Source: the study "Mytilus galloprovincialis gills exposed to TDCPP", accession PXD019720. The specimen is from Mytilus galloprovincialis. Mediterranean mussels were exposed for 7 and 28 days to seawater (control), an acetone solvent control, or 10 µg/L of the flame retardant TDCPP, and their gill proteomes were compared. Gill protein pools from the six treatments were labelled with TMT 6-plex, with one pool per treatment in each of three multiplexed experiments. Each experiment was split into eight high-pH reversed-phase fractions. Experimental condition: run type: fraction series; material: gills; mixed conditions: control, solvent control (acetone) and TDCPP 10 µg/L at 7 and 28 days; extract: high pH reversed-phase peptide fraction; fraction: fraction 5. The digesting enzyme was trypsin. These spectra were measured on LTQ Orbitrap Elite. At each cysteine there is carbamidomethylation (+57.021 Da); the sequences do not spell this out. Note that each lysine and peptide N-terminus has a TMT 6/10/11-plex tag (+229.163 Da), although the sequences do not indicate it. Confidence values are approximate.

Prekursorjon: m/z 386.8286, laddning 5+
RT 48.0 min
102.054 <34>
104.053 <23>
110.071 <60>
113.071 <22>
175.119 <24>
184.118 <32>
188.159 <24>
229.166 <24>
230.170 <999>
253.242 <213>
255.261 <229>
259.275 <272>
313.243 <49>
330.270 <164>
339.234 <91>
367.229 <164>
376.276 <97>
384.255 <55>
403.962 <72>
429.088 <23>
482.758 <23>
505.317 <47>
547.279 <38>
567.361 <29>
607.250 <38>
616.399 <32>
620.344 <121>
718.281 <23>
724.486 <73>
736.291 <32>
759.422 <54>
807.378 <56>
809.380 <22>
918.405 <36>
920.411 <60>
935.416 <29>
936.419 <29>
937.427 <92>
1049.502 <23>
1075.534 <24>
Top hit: HKLEGMRDEK
Confidence: confident
Lower-ranked matches: none found
Theoretical neutral mass: 1929.1075 Da; Intensity explained: 53%; Residues whose order the peaks leave open: G5-R7
Explained peaks: 376.28 (y1), 505.32 (y2), 620.34 (y3), 482.76 (y6²⁺), 547.28 (y7²⁺), 367.23 (b1), 184.12 (b1²⁺), 724.49 (b2), 759.42 (y4-NH3), 1075.53 (y7-H2O), 339.23 (a1), 102.05 (imm. E), 104.05 (imm. M), 110.07 (imm. H), 230.17 (tag ion)